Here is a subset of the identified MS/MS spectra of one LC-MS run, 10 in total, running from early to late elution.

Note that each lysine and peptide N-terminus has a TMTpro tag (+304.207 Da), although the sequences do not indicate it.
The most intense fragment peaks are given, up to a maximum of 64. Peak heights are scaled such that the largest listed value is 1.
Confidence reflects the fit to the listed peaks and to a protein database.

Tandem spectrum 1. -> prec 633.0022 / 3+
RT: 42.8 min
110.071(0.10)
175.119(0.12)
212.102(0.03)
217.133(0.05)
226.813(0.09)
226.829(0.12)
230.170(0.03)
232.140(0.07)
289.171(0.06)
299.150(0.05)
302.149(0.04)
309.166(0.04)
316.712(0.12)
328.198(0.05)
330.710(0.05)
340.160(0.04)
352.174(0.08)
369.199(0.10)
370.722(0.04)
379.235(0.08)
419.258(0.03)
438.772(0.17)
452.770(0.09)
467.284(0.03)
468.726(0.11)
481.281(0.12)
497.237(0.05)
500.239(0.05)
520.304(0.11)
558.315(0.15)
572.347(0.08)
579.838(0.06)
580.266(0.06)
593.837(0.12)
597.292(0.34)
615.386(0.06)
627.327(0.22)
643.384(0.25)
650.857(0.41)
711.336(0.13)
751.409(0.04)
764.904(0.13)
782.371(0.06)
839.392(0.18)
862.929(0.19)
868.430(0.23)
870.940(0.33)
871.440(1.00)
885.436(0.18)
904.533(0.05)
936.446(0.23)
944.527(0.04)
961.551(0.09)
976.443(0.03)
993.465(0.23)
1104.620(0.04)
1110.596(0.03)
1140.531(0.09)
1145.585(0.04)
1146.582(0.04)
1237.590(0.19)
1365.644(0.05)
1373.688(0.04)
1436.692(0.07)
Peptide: RAGAPFGPGANPMHGR
Probability correct: 99%
Modified residues: only the fixed ones
Precursor neutral mass: 1895.985 Da
Explained peaks: imm H = 110.071, y1 = 175.119, int NP = 212.102, y2 = 232.140, y5 2+ = 299.150, int PFG = 302.149, b4 2+ = 330.710, int PGAN = 340.160, y3-NH3 = 352.174, y3 = 369.199, b5-NH3 2+ = 370.722, b5 2+ = 379.235, b6 2+ = 452.770, y9 2+ = 468.726, b7 2+ = 481.281, y10 2+ = 497.237, y4 = 500.239, b9 2+ = 558.315, b3-NH3 = 572.347, y5-NH3 = 580.266, b10 2+ = 593.837, y5 = 597.292, precursor-NH3 3+ = 627.327, b4-NH3 = 643.384, b11 2+ = 650.857, y6 = 711.336, b13 2+ = 764.904, y7 = 782.371, y8 = 839.392, b6 = 904.533, y9 = 936.446, b7-NH3 = 944.527, b7 = 961.551, y10-NH3 = 976.443, y10 = 993.465, y11 = 1140.531, y12 = 1237.590, y14 = 1365.644, y15 = 1436.692

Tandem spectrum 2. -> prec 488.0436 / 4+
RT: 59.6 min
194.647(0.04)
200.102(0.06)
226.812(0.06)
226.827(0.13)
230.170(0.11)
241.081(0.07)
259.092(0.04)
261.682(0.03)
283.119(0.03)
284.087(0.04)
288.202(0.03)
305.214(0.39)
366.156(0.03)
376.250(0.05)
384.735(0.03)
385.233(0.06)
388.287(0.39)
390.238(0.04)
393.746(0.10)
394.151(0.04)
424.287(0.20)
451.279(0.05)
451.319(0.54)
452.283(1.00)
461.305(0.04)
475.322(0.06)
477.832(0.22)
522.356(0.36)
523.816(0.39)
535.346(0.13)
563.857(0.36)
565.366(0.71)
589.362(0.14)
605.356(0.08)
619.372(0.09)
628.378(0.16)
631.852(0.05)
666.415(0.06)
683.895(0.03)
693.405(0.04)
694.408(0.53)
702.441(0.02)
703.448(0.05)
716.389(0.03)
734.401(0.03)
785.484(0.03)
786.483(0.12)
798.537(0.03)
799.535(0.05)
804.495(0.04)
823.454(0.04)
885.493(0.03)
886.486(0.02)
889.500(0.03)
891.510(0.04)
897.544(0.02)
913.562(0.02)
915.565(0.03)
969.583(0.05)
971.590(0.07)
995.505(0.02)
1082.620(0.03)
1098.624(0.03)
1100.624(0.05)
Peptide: FLEEGDKAK
Probability correct: 99%
Modified residues: only the fixed ones
Precursor neutral mass: 1948.145 Da
Explained peaks: int EE-H2O = 241.081, int EE = 259.092, y2 2+ = 261.682, whole tag = 305.214, a1 = 424.287, y1 = 451.319, b1 = 452.283, y3 2+ = 477.832, y2 = 522.356, y4 2+ = 535.346, y5 2+ = 563.857, b2 = 565.366, int GDK = 605.356, y6-H2O 2+ = 619.372, y6 2+ = 628.378, a3 = 666.415, y7-H2O 2+ = 683.895, b3 = 694.408, int EGDK = 734.401, b4 = 823.454, b6 = 995.505

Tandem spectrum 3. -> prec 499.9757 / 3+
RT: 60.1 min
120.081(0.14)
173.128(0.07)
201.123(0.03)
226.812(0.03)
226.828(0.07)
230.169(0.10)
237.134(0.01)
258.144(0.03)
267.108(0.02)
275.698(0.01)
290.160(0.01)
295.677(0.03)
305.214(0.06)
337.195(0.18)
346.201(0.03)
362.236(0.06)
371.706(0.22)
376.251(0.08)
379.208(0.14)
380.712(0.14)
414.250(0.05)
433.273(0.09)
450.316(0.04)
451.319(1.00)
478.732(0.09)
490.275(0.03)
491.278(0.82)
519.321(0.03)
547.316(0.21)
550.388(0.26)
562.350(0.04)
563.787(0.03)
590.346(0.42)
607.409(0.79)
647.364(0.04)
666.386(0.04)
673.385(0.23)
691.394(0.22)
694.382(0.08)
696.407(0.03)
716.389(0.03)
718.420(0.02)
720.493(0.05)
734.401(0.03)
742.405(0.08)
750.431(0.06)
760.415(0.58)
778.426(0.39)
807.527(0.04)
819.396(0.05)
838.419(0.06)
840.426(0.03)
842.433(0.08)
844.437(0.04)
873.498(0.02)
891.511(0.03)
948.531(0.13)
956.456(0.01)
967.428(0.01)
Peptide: ADVTSLGVK
Probability correct: 99%
Modified residues: only the fixed ones
Precursor neutral mass: 1496.905 Da
Explained peaks: int VT-CO = 173.128, int VT = 201.123, int SLG = 258.144, y2 2+ = 275.698, whole tag = 305.214, b1 = 376.251, y1 = 451.319, b2 = 491.278, y2 = 550.388, a3 = 562.350, b3 = 590.346, y3 = 607.409, b4-H2O = 673.385, b4 = 691.394, y4 = 720.493, a5 = 750.431, b5-H2O = 760.415, b5 = 778.426, y5 = 807.527, b6-H2O = 873.498, b6 = 891.511, b7 = 948.531

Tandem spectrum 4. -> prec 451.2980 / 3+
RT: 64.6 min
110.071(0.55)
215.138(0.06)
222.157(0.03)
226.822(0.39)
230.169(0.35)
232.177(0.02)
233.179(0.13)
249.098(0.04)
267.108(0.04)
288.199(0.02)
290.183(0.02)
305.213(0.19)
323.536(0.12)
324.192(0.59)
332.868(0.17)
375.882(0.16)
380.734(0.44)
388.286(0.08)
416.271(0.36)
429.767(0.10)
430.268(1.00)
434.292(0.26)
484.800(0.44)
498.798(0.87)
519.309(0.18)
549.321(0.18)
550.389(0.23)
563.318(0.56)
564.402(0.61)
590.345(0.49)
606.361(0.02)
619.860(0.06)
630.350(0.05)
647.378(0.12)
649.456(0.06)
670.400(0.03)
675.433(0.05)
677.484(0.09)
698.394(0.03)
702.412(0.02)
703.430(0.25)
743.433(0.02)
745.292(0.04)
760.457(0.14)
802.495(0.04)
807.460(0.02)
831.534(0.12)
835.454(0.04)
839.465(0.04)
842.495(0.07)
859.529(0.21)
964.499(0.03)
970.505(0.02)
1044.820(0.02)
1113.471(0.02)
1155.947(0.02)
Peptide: DVAIVVK
Probability correct: 85%
Modified residues: only the fixed ones
Precursor neutral mass: 1350.872 Da
Explained peaks: whole tag = 305.213, y1-NH3 = 434.292, b2 = 519.309, y2 = 550.389, b3 = 590.345, y3 = 649.456, a4 = 675.433, b4 = 703.430, b5 = 802.495
Likely interfering peptide: RADLVHEILK, charge 4, m/z 451.28; its peaks: y2 = 564.402, b3 = 647.378, y3 = 677.484, b4 = 760.457, b5 = 859.529

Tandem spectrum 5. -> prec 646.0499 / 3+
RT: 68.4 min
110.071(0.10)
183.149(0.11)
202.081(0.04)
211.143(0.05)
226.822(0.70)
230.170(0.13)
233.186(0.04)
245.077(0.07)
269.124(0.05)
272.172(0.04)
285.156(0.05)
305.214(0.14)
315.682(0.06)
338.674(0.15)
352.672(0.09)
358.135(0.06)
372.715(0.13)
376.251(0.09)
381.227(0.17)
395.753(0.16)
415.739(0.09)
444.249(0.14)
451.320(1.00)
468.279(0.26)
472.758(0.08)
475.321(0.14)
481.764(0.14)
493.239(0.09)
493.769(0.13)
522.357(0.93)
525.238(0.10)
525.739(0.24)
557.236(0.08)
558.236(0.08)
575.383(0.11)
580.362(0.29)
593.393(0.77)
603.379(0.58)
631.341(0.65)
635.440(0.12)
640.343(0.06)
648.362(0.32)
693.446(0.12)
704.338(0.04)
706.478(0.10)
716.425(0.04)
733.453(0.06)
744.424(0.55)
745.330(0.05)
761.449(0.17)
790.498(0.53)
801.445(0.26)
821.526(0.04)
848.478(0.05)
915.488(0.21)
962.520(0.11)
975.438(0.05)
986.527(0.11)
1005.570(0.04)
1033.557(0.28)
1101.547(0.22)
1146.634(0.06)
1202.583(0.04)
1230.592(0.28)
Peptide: GAGTGLSGGALPLEK
Probability correct: 98%
Modified residues: only the fixed ones
Precursor neutral mass: 1935.128 Da
Explained peaks: int SGG = 202.081, whole tag = 305.214, y4 2+ = 395.753, y1 = 451.320, y2 = 580.362, b5 = 648.362, y3 = 693.446, a6 = 733.453, b6 = 761.449, y4 = 790.498, b7 = 848.478, b9 = 962.520, b10 = 1033.557, b11 = 1146.634
Likely interfering peptide: YYLGNADEIAAK, charge 3, m/z 646.03; its peaks: y2 = 522.357, y3 = 593.393, b2 = 631.341, y4 = 706.478, b3 = 744.424, b4 = 801.445, b5 = 915.488, b6 = 986.527, b7 = 1101.547, b8 = 1230.592

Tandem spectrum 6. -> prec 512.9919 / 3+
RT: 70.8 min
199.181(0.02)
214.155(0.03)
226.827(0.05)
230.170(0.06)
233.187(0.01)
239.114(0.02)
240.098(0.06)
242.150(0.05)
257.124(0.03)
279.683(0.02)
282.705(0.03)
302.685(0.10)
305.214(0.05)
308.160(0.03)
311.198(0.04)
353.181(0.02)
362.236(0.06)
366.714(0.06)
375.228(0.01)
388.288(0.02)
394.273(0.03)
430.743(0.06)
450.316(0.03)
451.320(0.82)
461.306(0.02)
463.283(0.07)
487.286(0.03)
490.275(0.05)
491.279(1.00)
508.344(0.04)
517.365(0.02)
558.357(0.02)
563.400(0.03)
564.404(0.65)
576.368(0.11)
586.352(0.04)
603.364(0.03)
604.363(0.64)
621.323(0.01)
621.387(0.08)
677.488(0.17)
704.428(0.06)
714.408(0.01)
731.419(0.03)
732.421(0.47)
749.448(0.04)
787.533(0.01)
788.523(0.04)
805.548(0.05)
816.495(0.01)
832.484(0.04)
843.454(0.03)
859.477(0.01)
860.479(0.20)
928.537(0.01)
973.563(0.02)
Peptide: GELQQLIK
Probability correct: 99%
Modified residues: only the fixed ones
Precursor neutral mass: 1535.954 Da
Explained peaks: int LQ-CO = 214.155, int LQ = 242.150, int QQ = 257.124, y2 2+ = 282.705, whole tag = 305.214, b1 = 362.236, y1 = 451.320, a2 = 463.283, b2 = 491.279, y2 = 564.404, a3 = 576.368, b3-H2O = 586.352, b3 = 604.363, y3 = 677.488, a4 = 704.428, b4-H2O = 714.408, b4 = 732.421, y4-H2O = 787.533, y4-NH3 = 788.523, y4 = 805.548, a5 = 832.484, b5-NH3 = 843.454, b5 = 860.479, b6 = 973.563

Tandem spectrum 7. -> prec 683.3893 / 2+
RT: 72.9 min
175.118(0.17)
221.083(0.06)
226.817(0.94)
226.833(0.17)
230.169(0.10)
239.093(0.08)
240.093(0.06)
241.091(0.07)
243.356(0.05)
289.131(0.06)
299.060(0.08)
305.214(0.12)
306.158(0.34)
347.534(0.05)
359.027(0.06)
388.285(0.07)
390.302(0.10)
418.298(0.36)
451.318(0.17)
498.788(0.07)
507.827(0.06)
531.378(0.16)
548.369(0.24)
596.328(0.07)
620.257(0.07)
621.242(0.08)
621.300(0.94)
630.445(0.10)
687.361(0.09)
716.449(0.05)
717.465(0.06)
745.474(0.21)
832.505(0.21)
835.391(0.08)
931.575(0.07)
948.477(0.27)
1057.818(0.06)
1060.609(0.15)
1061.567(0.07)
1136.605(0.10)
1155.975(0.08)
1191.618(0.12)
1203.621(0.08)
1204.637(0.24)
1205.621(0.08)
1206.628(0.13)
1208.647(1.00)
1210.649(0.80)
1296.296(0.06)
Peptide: LLVDSVEMR
Probability correct: 99%
Modified residues: only the fixed ones
Precursor neutral mass: 1364.764 Da
Explained peaks: y1 = 175.118, y2-NH3 = 289.131, whole tag = 305.214, y2 = 306.158, a1 = 390.302, b1 = 418.298, b2 = 531.378, y5 = 621.300, b3 = 630.445, b4 = 745.474, b5 = 832.505, y7 = 835.391, b6 = 931.575, y8 = 948.477, b7 = 1060.609

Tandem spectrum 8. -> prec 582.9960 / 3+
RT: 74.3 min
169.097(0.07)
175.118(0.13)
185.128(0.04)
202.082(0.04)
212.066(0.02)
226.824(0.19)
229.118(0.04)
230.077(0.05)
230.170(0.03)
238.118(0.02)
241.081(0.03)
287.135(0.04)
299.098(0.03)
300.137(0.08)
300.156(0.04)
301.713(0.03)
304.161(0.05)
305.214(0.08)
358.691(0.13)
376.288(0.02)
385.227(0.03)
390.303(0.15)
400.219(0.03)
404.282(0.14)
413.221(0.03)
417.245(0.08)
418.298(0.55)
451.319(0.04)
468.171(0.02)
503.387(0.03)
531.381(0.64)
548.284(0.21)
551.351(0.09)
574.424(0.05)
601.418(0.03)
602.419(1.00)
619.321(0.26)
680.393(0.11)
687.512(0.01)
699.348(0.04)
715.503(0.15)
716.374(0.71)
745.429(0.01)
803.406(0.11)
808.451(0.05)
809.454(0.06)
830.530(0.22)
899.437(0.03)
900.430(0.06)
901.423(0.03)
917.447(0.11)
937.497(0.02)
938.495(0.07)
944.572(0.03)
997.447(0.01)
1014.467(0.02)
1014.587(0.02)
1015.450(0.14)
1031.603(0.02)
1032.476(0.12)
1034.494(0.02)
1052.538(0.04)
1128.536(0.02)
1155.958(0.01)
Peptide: IIAIDNSPAMIER
Probability correct: 99%
Modified residues: only the fixed ones
Precursor neutral mass: 1745.966 Da
Explained peaks: int PA = 169.097, y1 = 175.118, int IA = 185.128, int NS = 202.082, int ID = 229.118, int DN = 230.077, y2-NH3 = 287.135, int PAM = 300.137, int AID = 300.156, y2 = 304.161, whole tag = 305.214, y6 2+ = 358.691, a1 = 390.303, y3-NH3 = 400.219, int PAMI = 413.221, y3 = 417.245, b1 = 418.298, a2 = 503.387, b2 = 531.381, y4 = 548.284, a3 = 574.424, b3 = 602.419, y5 = 619.321, a4 = 687.512, y6-NH3 = 699.348, b4 = 715.503, y6 = 716.374, y7 = 803.406, b5 = 830.530, y8-H2O = 899.437, y8-NH3 = 900.430, y8 = 917.447, b6 = 944.572, y9-H2O = 1014.467, y9-NH3 = 1015.450, b7 = 1031.603, y9 = 1032.476, y10-NH3 = 1128.536

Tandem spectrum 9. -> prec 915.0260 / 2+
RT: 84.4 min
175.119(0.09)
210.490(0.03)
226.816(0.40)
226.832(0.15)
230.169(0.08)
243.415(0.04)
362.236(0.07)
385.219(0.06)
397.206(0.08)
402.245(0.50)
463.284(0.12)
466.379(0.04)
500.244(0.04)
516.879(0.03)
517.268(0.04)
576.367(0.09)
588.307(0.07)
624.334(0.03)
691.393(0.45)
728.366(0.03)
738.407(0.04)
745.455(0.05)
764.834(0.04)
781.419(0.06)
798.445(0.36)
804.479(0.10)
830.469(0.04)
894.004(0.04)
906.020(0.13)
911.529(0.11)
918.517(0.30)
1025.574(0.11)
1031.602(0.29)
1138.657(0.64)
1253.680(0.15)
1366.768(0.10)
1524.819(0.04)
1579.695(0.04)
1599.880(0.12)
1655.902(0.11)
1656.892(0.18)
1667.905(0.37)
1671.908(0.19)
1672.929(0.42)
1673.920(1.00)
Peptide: GTIDLNLPLADNLR
Probability correct: 99%
Modified residues: only the fixed ones
Precursor neutral mass: 1828.037 Da
Explained peaks: y1 = 175.119, b1 = 362.236, y3-NH3 = 385.219, int PLAD = 397.206, y3 = 402.245, b2 = 463.284, y4-NH3 = 500.244, y4 = 517.268, b3 = 576.367, y5 = 588.307, int PLADNL = 624.334, b4 = 691.393, y7-NH3 = 781.419, y7 = 798.445, b5 = 804.479, precursor-H2O 2+ = 906.020, y8 = 911.529, b6 = 918.517, y9 = 1025.574, b7 = 1031.602, y10 = 1138.657, y11 = 1253.680, y12 = 1366.768, b12-NH3 = 1524.819

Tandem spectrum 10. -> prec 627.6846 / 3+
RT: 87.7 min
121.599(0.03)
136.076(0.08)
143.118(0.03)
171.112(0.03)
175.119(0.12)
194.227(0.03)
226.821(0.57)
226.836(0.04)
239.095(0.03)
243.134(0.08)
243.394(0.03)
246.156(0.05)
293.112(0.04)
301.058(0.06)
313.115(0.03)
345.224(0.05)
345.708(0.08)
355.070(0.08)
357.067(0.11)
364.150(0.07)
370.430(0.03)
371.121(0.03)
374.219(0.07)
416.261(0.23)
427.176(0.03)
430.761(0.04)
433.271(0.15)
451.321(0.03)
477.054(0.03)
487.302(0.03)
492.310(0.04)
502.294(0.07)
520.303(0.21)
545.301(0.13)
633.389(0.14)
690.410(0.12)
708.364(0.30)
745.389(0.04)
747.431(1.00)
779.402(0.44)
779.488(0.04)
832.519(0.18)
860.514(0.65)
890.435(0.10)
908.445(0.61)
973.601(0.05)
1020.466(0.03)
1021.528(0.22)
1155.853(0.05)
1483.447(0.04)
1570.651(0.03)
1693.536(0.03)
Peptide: QSLGGLIEAYEAVAR
Probability correct: 99%
Modified residues: only the fixed ones
Precursor neutral mass: 1880.032 Da
Explained peaks: imm Y = 136.076, int LG-CO = 143.118, int LG = 171.112, y1 = 175.119, int IE = 243.134, y2 = 246.156, int YE = 293.112, y3 = 345.224, int EAY = 364.150, y4 = 416.261, b1 = 433.271, a2 = 492.310, b2-H2O = 502.294, b2 = 520.303, y5 = 545.301, b3 = 633.389, b4 = 690.410, y6 = 708.364, b5 = 747.431, y7 = 779.402, a6 = 832.519, b6 = 860.514, y8-H2O = 890.435, y8 = 908.445, b7 = 973.601, y9 = 1021.528

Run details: The proteins underwent trypsin digestion. Mass spectrometer used: Orbitrap Fusion Lumos.